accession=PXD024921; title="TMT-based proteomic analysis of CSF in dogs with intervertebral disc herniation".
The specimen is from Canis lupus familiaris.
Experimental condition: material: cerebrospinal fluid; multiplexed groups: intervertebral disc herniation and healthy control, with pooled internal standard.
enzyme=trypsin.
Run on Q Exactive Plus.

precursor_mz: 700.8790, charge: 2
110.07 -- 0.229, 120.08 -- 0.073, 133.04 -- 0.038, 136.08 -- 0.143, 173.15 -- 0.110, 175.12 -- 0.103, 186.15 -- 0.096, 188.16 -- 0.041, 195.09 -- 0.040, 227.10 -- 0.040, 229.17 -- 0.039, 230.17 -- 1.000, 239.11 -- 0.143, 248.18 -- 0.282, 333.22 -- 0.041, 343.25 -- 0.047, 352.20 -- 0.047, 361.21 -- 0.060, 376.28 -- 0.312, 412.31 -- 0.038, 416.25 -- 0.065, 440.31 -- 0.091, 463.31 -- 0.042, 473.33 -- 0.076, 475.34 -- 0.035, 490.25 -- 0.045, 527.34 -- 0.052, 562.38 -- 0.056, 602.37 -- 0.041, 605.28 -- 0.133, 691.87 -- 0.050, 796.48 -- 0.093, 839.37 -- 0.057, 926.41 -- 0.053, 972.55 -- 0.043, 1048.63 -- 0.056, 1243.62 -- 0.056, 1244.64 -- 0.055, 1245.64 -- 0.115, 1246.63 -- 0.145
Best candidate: (tmt)-MEDSFSVK(tmt), confident
Chemical formula: C56[13C]8H103N11[15N]2O19S | Monoisotopic mass: 1399.7423 Da | Precursor mass error: +0.8 ppm | Bonds covered: 6 of 7 | Order not fixed by the main ion series: S4-F5
Fragment ions: 230.17 = tag ion | 376.28 = y_1 | 605.28 = b_3 | 796.48 = y_5 | 120.08 = immonium F | 361.21 = b_1 | 839.37 = b_5 | 562.38 = y_3 | 926.41 = b_6 | 691.87 = parent-H2O²⁺ | 490.25 = b_2 | 333.22 = a_1 | 475.34 = y_2